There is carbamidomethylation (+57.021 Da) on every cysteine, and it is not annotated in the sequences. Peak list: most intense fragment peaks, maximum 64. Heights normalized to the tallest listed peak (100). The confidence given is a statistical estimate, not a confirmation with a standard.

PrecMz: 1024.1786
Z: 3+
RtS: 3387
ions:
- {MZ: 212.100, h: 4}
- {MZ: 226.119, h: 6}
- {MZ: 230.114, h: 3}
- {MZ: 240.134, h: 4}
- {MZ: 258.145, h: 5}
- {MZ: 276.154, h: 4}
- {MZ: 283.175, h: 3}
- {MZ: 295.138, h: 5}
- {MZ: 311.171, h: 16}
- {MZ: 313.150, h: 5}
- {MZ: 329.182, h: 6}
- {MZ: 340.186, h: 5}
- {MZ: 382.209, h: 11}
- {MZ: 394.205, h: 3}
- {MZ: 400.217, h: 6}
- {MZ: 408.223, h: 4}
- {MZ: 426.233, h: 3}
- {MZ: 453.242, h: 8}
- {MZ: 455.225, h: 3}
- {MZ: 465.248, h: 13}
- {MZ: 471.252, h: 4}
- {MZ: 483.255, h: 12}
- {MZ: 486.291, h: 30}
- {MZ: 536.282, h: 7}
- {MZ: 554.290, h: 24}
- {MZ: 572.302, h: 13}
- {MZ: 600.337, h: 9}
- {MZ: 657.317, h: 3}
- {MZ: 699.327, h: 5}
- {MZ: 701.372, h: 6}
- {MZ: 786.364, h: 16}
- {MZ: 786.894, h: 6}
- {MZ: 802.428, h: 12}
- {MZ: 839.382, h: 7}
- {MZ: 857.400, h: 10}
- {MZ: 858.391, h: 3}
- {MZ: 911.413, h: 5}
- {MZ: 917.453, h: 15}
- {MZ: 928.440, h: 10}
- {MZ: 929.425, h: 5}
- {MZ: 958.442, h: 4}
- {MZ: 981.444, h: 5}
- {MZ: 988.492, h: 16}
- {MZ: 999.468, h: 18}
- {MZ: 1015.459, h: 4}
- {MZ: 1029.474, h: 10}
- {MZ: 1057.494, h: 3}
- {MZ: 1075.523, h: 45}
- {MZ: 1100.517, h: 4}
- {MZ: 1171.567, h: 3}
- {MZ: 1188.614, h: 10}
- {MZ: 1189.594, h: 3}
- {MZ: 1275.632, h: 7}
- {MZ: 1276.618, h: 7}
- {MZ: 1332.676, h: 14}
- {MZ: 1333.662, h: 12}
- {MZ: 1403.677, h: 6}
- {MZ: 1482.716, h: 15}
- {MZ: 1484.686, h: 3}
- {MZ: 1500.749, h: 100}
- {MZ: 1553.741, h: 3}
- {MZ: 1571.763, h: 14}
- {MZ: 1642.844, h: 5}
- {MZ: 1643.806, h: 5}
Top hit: AASVAATPATATTNEAAAPAGSLSADTTNPLEK [99%]
Theoretical neutral mass: 3069.5102 Da | Explained intensity: 70% | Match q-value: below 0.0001 | Species: Sordaria macrospora | Residues the ladder does not order: A1-S3, P8-A16, P30-L31, E32-K33
Labelled peaks:
- 212.100: b3-H2O
- 226.119: internal-PAG
- 230.114: b3
- 240.134: internal-AAP
- 258.145: y2-H2O
- 276.154: y2
- 295.138: internal-TNP-H2O
- 311.171: b4-H2O
- 313.150: internal-TNP
- 329.182: b4
- 340.186: internal-PLE
- 382.209: b5-H2O
- 400.217: b5
- 426.233: internal-TNPL
- 453.242: b6-H2O
- 471.252: b6
- 486.291: y4
- 554.290: b7-H2O
- 572.302: b7
- 600.337: y5
- 701.372: y6
- 802.428: y7
- 917.453: y8
- 988.492: y9
- 1075.523: y10
- 1171.567: y11-NH3
- 1188.614: y11
- 1275.632: y12
- 1332.676: y13
- 1403.677: y14
- 1482.716: b17-NH3
- 1500.749: y15
- 1553.741: b18-NH3
- 1571.763: y16
- 1642.844: y17

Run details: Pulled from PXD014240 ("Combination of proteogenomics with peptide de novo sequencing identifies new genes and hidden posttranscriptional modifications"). Species of origin: Sordaria macrospora. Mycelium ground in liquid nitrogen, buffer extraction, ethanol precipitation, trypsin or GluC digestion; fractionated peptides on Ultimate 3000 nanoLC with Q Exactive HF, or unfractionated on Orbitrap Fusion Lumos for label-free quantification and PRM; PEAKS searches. Sample details: strain: R19027 (wild type); genotype: wild type; genome: PRJNA391581; material: mycelium; time: 7 days; medium: BMM liquid medium; method: trypsin digestion, pH 8. Proteolysis was carried out with trypsin.